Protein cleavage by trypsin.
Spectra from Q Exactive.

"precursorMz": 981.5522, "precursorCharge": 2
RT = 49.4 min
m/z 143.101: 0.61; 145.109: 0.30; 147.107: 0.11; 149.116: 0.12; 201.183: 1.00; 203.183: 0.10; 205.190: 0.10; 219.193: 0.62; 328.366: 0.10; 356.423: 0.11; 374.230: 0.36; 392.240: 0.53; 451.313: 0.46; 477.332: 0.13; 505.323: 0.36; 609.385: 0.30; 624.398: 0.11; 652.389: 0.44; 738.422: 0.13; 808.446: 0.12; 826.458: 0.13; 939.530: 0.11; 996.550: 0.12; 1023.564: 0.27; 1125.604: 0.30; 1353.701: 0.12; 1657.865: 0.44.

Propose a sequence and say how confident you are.
  [iTRAQ8plex]-SLFSSIGEVESAK[iTRAQ8plex], 99%

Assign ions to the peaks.
ion	m/z
b1	392.240
y1	451.313
a2	477.332
b2	505.323
y3	609.385
a3	624.398
b3	652.389
y4	738.422
b5-H2O	808.446
b5	826.458
b6	939.530
b7	996.550
y7	1023.564
b8	1125.604
b10	1353.701